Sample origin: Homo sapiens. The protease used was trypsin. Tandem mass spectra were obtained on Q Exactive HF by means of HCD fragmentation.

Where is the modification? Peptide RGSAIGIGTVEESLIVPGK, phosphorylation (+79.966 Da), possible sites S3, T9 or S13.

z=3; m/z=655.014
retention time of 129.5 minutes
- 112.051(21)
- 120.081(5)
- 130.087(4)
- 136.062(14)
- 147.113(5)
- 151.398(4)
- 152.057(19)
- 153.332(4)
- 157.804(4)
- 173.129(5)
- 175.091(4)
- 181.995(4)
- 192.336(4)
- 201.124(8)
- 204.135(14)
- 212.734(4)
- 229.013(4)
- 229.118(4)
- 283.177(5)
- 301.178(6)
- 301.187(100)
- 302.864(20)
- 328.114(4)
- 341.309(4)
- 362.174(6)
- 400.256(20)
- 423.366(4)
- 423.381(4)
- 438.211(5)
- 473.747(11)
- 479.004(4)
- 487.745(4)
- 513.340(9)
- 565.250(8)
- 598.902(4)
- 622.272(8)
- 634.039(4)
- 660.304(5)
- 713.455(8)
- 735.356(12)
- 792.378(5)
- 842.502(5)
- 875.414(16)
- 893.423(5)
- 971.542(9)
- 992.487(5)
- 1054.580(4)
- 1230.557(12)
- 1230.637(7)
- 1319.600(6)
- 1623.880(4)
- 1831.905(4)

Supporting ion data: b5 at 565.250, b6 at 622.272 and b7 at 735.356. Fit: S3, not T9. What is seen for b6 at 622.272, b7 at 735.356 and y9 at 971.542 fits S3 and does not fit S13. Assigned site S3: RGS[Phospho]AIGIGTVEESLIVPGK.

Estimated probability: 99%
Peaks accounted for:
147.113 → y1
204.135 → y2
301.187 → y3
400.256 → y4
513.340 → y5
713.455 → y7
842.502 → y8
971.542 → y9
565.250 → b5
622.272 → b6
735.356 → b7
792.378 → b8
893.423 → b9
992.487 → b10
130.087 → y1-17
283.177 → y3-18
875.414 → b9-18
438.211 → b9-18^2
487.745 → b10-18^2
1319.600 → b13-18
660.304 → b13-18^2
173.129 → int TV-28
201.124 → int TV
229.118 → int VE